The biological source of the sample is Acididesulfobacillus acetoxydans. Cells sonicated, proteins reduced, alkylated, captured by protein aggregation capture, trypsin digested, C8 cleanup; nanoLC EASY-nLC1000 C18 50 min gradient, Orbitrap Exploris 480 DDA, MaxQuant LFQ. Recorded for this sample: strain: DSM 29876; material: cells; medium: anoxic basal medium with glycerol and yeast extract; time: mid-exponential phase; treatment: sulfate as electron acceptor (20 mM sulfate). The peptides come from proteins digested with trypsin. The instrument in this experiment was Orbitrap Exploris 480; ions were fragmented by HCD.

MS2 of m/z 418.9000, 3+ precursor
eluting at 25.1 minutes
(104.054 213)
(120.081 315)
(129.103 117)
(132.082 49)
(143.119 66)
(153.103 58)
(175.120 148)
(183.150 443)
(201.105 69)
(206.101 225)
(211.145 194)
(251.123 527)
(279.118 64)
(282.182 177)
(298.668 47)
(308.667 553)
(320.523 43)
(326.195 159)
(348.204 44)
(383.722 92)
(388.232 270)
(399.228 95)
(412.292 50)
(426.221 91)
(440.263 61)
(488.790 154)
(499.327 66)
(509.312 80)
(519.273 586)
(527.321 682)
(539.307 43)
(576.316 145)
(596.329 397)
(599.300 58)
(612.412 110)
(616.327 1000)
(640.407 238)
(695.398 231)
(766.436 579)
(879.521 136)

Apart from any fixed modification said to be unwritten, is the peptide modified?
No, none.

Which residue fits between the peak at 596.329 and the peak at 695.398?
With a residue mass of 99.068, valine (V) matches the gap of 99.069.

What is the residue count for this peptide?
Residues: 11.

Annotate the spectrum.
M immonium at 104.054 | F immonium at 120.081 | y1 at 175.120 | a2 at 251.123 | b2 at 279.118 | PIA internal at 282.182 | y5(2+) at 298.668 | y9(3+) at 326.195 | y6(2+) at 348.204 | y7(2+) at 383.722 | y3 at 426.221 | y8(2+) at 440.263 | y9(2+) at 488.790 | y4 at 539.307 | y5 at 596.329 | y6 at 695.398 | y7 at 766.436 | y8 at 879.521

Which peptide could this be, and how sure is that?
#1 MFPIAVGLNHR (confident, 99%)
Likely co-fragmented peptide: KLGLDIPMNVR [z=3] - y3 at 388.232 | b4 at 412.292 | y4 at 519.273 | b5 at 527.321 | y5 at 616.327 | b6 at 640.407